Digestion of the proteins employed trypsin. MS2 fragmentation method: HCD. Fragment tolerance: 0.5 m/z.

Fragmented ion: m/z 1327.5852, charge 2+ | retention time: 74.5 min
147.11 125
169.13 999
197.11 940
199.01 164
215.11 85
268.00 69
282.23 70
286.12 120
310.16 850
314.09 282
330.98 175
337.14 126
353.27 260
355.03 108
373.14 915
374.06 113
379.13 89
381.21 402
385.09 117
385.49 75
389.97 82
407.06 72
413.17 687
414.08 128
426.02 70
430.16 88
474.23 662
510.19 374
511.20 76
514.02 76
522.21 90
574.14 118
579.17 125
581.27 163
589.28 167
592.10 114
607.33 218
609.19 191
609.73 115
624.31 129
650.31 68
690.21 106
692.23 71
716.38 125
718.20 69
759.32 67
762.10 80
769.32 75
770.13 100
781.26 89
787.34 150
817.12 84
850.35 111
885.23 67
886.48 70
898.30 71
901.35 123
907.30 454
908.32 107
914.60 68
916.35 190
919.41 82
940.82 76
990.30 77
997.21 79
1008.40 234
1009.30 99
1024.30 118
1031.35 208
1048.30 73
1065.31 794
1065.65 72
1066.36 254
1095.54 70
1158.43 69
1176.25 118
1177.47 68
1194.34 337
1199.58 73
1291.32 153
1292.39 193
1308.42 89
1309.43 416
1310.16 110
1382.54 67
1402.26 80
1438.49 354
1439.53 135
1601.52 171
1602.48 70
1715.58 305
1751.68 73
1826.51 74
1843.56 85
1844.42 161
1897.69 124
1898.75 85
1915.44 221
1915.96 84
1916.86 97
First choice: C[+57.0215]GLVPVLAENYEN[+0.9840]EGTGC[+57.0215]TDTPEK
Confidence: highly likely
PTMs: carbamidomethylation on C1, deamidation on N13 and carbamidomethylation on C18 | Calculated mass: 2653.1524 Da | Precursor error: +1.3 ppm | Share of listed intensity explained: 39% | Backbone bonds with an ion: 18 of 23 | Neutral mass: 2653.156 Da
Fragment annotation:
- y1, 147.11
- y3, 373.14
- y4, 474.23
- y5, 589.28
- y6, 690.21
- y7, 850.35
- y8, 907.30
- y9, 1008.40
- y10, 1065.31
- y11, 1194.34
- y12, 1309.43
- y13, 1438.49
- y14, 1601.52
- y15, 1715.58
- y16, 1844.42
- y17, 1915.44
- b3, 330.98
- b4, 430.16
- y3-H2O, 355.03
- y9-H2O, 990.30
- y10-NH3, 1048.30
- y12-NH3, 1292.39
- y16-H2O, 1826.51
- y17-H2O, 1897.69
- b11-NH3, 1199.58
- y3 isotope, 374.06
- y8 isotope, 908.32
- y9 isotope, 1009.30
- y13 isotope, 1439.53
- y14 isotope, 1602.48
- y17-H2O isotope, 1898.75